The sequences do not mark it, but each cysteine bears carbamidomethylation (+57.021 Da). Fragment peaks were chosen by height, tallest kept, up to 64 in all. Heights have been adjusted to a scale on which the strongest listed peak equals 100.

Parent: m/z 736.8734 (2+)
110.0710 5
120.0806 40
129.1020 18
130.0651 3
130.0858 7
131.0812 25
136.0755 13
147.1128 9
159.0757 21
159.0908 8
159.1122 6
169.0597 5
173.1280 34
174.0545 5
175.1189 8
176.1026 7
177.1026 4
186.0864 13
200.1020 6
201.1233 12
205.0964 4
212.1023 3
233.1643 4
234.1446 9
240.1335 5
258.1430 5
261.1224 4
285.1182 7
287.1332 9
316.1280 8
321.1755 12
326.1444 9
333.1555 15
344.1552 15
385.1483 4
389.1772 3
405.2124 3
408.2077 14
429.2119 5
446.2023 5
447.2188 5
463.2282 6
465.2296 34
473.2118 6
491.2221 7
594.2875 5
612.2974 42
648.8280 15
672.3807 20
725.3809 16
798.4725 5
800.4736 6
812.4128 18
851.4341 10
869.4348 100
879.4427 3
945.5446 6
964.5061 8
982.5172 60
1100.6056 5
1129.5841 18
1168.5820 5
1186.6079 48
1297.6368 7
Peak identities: 147.1128 y1 +K | 234.1446 y2 +S | 321.1755 y3 +S | 408.2077 y4 +S | 465.2296 y5 +G | 612.2974 y6 +F | 725.3809 y7 +L | 812.4128 y8 +S | 869.4348 y9 +G | 982.5172 y10 +L | 1129.5841 y11 +F | 1186.6079 y12 +G | 159.0757 b2 +SA | 287.1332 b3 +Q | 344.1552 b4 +G | 491.2221 b5 +F | 129.1020 y1-H2O | 130.0858 y1-NH3 | 447.2188 y5-H2O | 594.2875 y6-H2O | 964.5061 y10-H2O | 1297.6368 y13-NH3 | 648.8280 y13-H2O++ | 326.1444 b4-H2O | 473.2118 b5-H2O | 131.0812 a2 | 463.2282 a5 | 173.1280 int SL-CO | 177.1026 int GF-CO | 186.0864 int QG | 200.1020 int AQ | 201.1233 int SL | 205.0964 int GF | 240.1335 int LGS-H2O | 258.1430 int LGS | 333.1555 int QGF | 405.2124 int FLGS | 120.0806 Imm-F
Sequence: SAQGFLGSLFGSSSK
Posterior probability: 0.99
Modified residues: none
Chemical formula: C65H101N17O22
Matched intensity: 81%
Backbone bonds with an ion: 13 of 14
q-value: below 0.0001
Source protein: NAPA (MEDL_7155, A0A8S3Q9Q9)
Protein positions: 18-32
Observed mass: 1471.732 Da
Order not shown by the fragments: S1-A2

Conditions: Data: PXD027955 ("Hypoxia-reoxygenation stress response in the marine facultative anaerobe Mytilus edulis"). Species: Mytilus edulis. Sample conditions: material: digestive gland mitochondria; extract: phosphoprotein enrichment; treatment: hypoxia-reoxygenation (10 min anoxia, 15 min reoxygenation). Protein cleavage by trypsin. Recorded on Q Exactive.